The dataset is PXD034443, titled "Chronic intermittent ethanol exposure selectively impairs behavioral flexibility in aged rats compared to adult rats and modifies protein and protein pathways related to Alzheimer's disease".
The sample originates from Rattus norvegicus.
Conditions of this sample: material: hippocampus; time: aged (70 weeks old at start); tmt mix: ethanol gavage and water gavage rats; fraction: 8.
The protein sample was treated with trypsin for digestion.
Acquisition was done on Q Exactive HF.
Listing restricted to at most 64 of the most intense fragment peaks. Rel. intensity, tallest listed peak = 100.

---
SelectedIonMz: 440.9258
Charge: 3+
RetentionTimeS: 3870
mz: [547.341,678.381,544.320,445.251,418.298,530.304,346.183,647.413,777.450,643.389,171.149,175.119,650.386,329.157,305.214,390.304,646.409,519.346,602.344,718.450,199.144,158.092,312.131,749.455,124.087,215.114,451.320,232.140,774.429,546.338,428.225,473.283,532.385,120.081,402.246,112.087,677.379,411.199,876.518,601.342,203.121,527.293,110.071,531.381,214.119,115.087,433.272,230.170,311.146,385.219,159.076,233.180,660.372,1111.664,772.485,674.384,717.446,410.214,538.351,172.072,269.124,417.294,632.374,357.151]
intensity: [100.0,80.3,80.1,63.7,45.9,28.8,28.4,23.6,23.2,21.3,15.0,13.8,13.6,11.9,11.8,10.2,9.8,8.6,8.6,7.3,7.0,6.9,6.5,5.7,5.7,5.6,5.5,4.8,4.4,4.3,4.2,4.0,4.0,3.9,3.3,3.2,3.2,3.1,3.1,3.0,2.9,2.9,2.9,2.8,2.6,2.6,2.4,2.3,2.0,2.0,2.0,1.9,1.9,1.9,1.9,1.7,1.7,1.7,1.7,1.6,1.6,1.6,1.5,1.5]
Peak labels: 112.087 = imm(R-NH3) | 158.092 = y1-NH3 | 171.149 = internal-VV-CO | 172.072 = internal-NG | 175.119 = y1 | 199.144 = internal-VV | 214.119 = internal-VN | 215.114 = y2-NH3 | 232.140 = y2 | 305.214 = tag ion | 329.157 = y3-NH3 | 346.183 = y3 | 390.304 = a1 | 418.298 = b1 | 428.225 = y4-NH3 | 445.251 = y4 | 519.346 = a2 | 527.293 = y5-NH3 | 544.320 = y5 | 547.341 = b2 | 643.389 = y6 | 650.386 = a3 | 660.372 = b3-H2O | 678.381 = b3 | 749.455 = a4 | 774.429 = y7 | 777.450 = b4 | 876.518 = b5
Peptide: [+304.2071]-LEMVVVNGR (99%)
PTMs: a TMTpro tag on the N-terminus
Chemical formula: C51[13C]7H102N14[15N]2O16S
Precursor error: -0.0 ppm
Intensity explained: 78%
Bonds covered: 8 of 8
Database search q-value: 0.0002
Residues whose order the peaks leave open: none
Further peaks fit a co-eluting peptide: [+304.2071]-LLDAAGANLR [z=3] - 402.246 = y3 | 473.283 = y4 | 530.304 = y5 | 531.381 = b2 | 601.342 = y6 | 646.409 = b3 | 717.446 = b4